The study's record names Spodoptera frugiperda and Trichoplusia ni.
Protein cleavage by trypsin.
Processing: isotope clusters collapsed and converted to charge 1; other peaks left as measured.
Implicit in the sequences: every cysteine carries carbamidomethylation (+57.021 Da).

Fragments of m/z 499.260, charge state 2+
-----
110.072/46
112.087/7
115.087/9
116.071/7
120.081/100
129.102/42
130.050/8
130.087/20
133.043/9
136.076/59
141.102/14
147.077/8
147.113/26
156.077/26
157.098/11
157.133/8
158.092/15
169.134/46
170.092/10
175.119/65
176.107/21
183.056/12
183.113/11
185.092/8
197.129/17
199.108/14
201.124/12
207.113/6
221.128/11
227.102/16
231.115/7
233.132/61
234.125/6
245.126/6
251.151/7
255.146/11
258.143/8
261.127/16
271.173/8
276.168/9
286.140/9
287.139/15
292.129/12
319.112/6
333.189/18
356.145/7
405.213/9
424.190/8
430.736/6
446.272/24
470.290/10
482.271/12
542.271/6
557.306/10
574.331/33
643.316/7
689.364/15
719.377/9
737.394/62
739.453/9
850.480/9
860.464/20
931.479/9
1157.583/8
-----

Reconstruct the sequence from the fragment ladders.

Precursor: m/z 499.260; charge: 2+; neutral mass: 996.505 Da.

Take water plus a proton (19.018) as the start and read the y series from the C-terminus:
y1 175.119: +156.101 = R
y3 333.189: +158.070 = tentatively A + S, or G + T, order unknown
y4 446.272: +113.083 = L/I
y5 574.331: +128.059 = Q
y6 737.394: +163.063 = Y
y7 850.480: +113.086 = L/I
Last y ion to whole peptide (MH+): 147.03 = M(+15.99)

b ladder from the N-terminus, baseline proton = 1.007:
b2 261.127: +260.120 = tentatively L/I + M(+15.99), or P + Y, order unknown
b3 424.190: +163.063 = Y

From these steps alone: M(+15.99)LYQL{158.070}R. Leu and Ile weigh the same, so both are written L.

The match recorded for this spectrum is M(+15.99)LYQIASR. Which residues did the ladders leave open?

Gap 158.070 -> AS (158.069)
The peptide's calculated mass is 996.506 Da.

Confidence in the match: near certain
Explained peaks:
- 112.087: imm. R-17
- 136.076: imm. Y
- 158.092: y1-17
- 175.119: y1
- 197.129: b2-64
- 233.132: a2
- 245.126: y2-17
- 261.127: b2
- 333.189: y3
- 405.213: internal-LYQ
- 424.190: b3
- 446.272: y4
- 557.306: y5-17
- 574.331: y5
- 737.394: y6
- 850.480: y7